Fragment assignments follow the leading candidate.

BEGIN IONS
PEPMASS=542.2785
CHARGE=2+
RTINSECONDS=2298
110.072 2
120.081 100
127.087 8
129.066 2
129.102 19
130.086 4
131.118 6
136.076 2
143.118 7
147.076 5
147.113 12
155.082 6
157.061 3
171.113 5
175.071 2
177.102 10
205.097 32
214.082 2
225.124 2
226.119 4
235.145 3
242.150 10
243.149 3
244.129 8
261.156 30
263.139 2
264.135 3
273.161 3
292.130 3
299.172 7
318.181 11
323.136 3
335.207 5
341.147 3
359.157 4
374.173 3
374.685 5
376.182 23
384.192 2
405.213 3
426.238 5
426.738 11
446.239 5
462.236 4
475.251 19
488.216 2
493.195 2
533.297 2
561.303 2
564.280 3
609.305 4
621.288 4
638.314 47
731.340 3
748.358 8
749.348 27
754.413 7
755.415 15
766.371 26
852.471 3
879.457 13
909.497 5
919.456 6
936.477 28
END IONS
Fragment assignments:
120.08,immonium F
129.10,y1-H2O
130.09,y1-NH3
136.08,immonium Y
143.12,int(GL-CO)
147.11,y1
171.11,int(GL)
177.10,a2
205.10,b2
235.15,int(YV-CO)
242.15,int(LQ)
244.13,y2-NH3
261.16,y2
263.14,int(YV)
264.14,int(QY-CO)
292.13,int(QY)
299.17,int(GLQ)
318.18,b3
359.16,y3-NH3
374.69,y6-H2O^2
376.18,y3
405.21,int(LQY)
446.24,b4
462.24,int(GLQY)
475.25,y4
609.31,b5
621.29,y5-NH3
638.31,y5
748.36,y6-H2O
749.35,y6-NH3
766.37,y6
879.46,y7
919.46,y8-NH3
936.48,y8
Candidate peptides: {"FGLQYVDNK": "high, 99%"}
Modified residues: none
Formula: C50H74N12O15
Mass error: +2.6 ppm
Matched intensity: 80%
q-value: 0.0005
Protein match: Ezrin (Ezr, P31977)
Neutral mass: 1082.542 Da
Termini: one end was not made by the enzyme

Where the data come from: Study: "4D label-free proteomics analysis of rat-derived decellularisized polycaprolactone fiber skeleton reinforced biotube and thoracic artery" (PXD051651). The sample is from Rattus norvegicus. Experimental condition: material: decellularized polycaprolactone fiber reinforced biotube. The digest was prepared with trypsin. Acquisition details: instrument Orbitrap Fusion, fragmentation HCD.